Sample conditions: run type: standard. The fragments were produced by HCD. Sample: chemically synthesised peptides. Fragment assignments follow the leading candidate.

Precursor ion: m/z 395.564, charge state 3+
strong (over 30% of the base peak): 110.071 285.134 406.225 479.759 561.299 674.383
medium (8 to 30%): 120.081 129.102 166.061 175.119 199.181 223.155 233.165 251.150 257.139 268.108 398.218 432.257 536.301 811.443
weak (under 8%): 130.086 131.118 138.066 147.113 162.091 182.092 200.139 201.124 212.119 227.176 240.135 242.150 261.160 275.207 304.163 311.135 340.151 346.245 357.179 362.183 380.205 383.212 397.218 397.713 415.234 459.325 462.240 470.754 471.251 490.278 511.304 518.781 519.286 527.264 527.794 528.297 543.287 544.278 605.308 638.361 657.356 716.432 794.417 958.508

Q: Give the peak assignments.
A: y1 +R 175.119 | y2 +E 304.163 | y3 +K 432.257 | y4 +E 561.299 | y5 +L 674.383 | y6 +H 811.443 | y6^2 406.225 | y7 +F 958.508 | y7^2 479.759 | y8^2 +I 536.301 | b2 +II 227.176 | b4 +FH 511.304 | y3-NH3 415.234 | y4-H2O 543.287 | y4-NH3 544.278 | y5-NH3 657.356 | y6-NH3 794.417 | y6-H2O^2 397.218 | y6-NH3^2 397.713 | y7-H2O^2 470.754 | y7-NH3^2 471.251 | a2 199.181 | a3 346.245 | HL-CO internal 223.155 | IF-CO internal 233.165 | HL internal 251.150 | FH-CO internal 257.139 | IF internal 261.160 | FH internal 285.134 | IFH internal 398.218 | FHLE internal 527.264 | imm. H 110.071 | imm. F 120.081

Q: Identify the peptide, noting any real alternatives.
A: IIFHLEKER (99%)

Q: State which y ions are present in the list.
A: y1, y2, y3, y4, y5, y6, y7 and y8.

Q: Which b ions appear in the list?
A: b2 and b4.